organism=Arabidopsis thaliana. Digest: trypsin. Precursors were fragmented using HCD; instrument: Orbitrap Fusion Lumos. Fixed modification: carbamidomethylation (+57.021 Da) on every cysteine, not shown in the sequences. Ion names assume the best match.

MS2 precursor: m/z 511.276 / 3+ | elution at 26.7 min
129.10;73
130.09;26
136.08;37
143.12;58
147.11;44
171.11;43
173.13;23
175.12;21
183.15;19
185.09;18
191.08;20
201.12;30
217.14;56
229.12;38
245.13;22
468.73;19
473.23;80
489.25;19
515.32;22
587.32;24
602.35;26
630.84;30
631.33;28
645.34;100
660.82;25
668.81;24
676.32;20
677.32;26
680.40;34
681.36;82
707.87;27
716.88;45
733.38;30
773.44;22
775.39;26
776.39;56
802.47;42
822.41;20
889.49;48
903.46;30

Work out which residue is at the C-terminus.
R (arginine).

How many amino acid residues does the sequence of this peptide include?
A total of 14 residues.

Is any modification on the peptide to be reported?
No, there is none to report.

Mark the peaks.
175.12 y1, 645.34 y5, 773.44 y6, 587.32 y10^2, 630.84 y11^2, 681.36 y12^2, 716.88 y13^2, 171.11 b2, 707.87 y13-18^2, 143.12 a2

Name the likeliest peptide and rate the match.
VATSATDLKPIMER
Assignment confidence: 0.99

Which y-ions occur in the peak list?
y1, y5, y6, y10, y11, y12 and y13.